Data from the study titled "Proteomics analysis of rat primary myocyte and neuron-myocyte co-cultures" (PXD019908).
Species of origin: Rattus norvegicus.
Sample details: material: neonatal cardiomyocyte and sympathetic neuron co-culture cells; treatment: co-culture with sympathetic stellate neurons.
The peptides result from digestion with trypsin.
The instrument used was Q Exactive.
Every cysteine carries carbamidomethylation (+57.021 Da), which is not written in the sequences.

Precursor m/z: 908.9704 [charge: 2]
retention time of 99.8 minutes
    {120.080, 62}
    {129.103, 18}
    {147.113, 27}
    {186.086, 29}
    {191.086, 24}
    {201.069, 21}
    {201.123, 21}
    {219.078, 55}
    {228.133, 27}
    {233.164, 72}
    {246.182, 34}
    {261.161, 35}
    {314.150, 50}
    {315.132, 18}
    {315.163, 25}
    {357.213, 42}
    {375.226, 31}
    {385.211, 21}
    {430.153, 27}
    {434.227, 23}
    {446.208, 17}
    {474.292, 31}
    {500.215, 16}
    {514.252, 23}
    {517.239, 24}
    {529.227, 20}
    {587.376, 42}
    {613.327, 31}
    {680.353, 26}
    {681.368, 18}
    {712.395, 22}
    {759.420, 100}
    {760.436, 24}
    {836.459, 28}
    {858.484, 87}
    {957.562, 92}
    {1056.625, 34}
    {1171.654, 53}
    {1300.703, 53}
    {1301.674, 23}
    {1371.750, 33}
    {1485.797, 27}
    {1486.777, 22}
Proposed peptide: MSINAEDVVVGDLVEVK (prob. 99%)
Modified residues: none
Elemental formula: C78H133N19O28S
Theoretical neutral mass: 1815.9288 Da
Explained intensity: 68%
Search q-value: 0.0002
Annotation:
    {120.080, 62} "?"
    {129.103, 18} "y1-H2O"
    {147.113, 27} "y1"
    {186.086, 29} "int(NA)"
    {191.086, 24} "a2"
    {201.069, 21} "b2-H2O"
    {201.123, 21} "int(SI)"
    {219.078, 55} "b2"
    {228.133, 27} "int(IN)"
    {233.164, 72} "?"
    {246.182, 34} "y2"
    {261.161, 35} "?"
    {314.150, 50} "b3-H2O"
    {315.132, 18} "int(NAE)"
    {315.163, 25} "?"
    {357.213, 42} "y3-H2O"
    {375.226, 31} "y3"
    {385.211, 21} "int(VGDL)"
    {430.153, 27} "?"
    {434.227, 23} "?"
    {446.208, 17} "b4"
    {474.292, 31} "y4"
    {500.215, 16} "b5-NH3"
    {514.252, 23} "?"
    {517.239, 24} "b5"
    {529.227, 20} "?"
    {587.376, 42} "y5"
    {613.327, 31} "?"
    {680.353, 26} "?"
    {681.368, 18} "?"
    {712.395, 22} "?"
    {759.420, 100} "y7"
    {760.436, 24} "?"
    {836.459, 28} "?"
    {858.484, 87} "y8"
    {957.562, 92} "y9"
    {1056.625, 34} "y10"
    {1171.654, 53} "y11"
    {1300.703, 53} "y12"
    {1301.674, 23} "?"
    {1371.750, 33} "y13"
    {1485.797, 27} "y14"
    {1486.777, 22} "?"